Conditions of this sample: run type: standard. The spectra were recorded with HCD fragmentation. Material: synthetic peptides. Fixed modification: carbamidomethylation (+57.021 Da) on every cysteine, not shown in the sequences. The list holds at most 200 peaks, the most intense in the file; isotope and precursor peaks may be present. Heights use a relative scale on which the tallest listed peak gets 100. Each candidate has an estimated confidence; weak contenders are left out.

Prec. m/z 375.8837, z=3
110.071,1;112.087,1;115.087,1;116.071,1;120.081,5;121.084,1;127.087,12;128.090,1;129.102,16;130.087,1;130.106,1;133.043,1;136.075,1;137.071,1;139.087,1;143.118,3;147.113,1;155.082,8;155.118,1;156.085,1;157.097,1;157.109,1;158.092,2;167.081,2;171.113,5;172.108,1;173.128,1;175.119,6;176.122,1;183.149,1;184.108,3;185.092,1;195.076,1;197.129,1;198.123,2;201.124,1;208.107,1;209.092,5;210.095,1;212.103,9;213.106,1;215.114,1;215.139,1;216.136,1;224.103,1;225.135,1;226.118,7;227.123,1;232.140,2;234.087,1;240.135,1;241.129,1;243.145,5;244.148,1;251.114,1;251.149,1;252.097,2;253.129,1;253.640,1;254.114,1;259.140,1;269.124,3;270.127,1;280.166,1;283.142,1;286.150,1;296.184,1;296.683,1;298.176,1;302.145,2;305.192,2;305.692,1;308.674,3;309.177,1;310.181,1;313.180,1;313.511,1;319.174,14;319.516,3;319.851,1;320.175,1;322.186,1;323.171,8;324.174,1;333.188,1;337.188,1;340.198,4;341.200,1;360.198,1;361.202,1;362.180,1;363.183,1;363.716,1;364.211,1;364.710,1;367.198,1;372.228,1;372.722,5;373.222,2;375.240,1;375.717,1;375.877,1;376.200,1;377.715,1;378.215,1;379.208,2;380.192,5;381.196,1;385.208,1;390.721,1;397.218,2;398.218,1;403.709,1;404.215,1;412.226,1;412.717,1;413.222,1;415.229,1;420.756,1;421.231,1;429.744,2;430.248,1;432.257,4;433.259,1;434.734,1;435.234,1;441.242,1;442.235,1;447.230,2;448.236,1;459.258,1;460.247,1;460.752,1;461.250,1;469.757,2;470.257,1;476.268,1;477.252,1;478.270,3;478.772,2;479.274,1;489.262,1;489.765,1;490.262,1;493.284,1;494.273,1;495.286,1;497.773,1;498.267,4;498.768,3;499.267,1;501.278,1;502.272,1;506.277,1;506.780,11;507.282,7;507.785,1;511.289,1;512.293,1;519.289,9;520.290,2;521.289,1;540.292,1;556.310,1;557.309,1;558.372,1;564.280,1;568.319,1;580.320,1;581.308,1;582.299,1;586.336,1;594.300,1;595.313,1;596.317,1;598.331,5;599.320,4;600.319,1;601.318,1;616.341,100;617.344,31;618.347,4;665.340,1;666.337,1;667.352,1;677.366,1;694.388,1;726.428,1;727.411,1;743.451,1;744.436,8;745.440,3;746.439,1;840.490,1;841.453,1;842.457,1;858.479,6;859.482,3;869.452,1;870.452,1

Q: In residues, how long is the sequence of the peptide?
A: Its length is 11 residues.

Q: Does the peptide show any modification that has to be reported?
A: The answer is no.

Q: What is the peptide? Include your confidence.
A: IGPNKPSLSGR (secure, 99%)

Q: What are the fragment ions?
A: 616.341 y6, 617.344 y6 iso1, 319.174 y3, 127.087 int GP-CO, 506.780 y10++, 212.103 int PN, 519.289 y5, 744.436 y7, 155.082 int GP, 507.282 y10++ iso1, 858.479 y8, 175.119 y1, 598.331 y6-H2O, 171.113 b2, 372.722 y7++, 243.145 int NK, 432.257 y4, 340.198 int PNK, 599.320 y6-NH3, 498.267 y10-NH3++, 618.347 y6 iso2, 143.118 a2, 745.440 y7 iso1, 269.124 int GPN, 184.108 int PN-CO, 859.482 y8 iso1, 478.270 y9++, 308.674 y6++, 498.768 y10-NH3++ iso1, 520.290 y5 iso1, 397.218 int GPNK, 232.140 y2, 167.081 int PS-H2O, 429.744 y8++, 158.092 y1-NH3, 302.145 y3-NH3, 469.757 y9-NH3++, 478.772 y9++ iso1, 373.222 y7++ iso1, 320.175 y3 iso1, 841.453 y8-NH3, 507.785 y10++ iso2, 185.092 int PS, 501.278 y5-H2O, 600.319 y6-NH3 iso1, 421.231 y8-NH3++, 280.166 int PSL-H2O, 470.257 y9-NH3++ iso1, 112.087 Imm-R-NH3, 385.208 int PSLS, 298.176 int PSL, 215.114 y2-NH3, 364.211 y7-NH3++, 433.259 y4 iso1, 430.248 y8++ iso1, 309.177 y6++ iso1, 173.128 int SL-CO, 415.229 y4-NH3, 497.773 y10-H2O++, 499.267 y10-NH3++ iso2, 726.428 y7-H2O, 363.716 y7-H2O++, 727.411 y7-NH3, 201.124 int SL, 842.457 y8-NH3 iso1, 213.106 int PN iso1, 157.097 int PS-CO, 128.090 int GP-CO iso1, 746.439 y7 iso2, 341.200 int PNK iso1, 156.085 int GP iso1, 244.148 int NK iso1, 694.388 b7, 521.289 y5 iso2, 476.268 b10++, 398.218 int GPNK iso1, 176.122 y1 iso1, 677.366 b7-NH3, 157.109 y1-H2O, 270.127 int GPN iso1, 364.710 y7-NH3++ iso1, 601.318 y6-NH3 iso2, 479.274 y9++ iso2

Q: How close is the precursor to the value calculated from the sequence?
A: Calculated m/z: 375.8840; error: -0.8 ppm.

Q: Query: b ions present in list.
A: b2, b7 and b10.

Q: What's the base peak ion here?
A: m/z 616.341: y6, the last 6 residues (PSLSGR), charge 1+.

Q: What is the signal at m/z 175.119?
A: m/z 175.119 is y1: the last residue (R), charge 1+.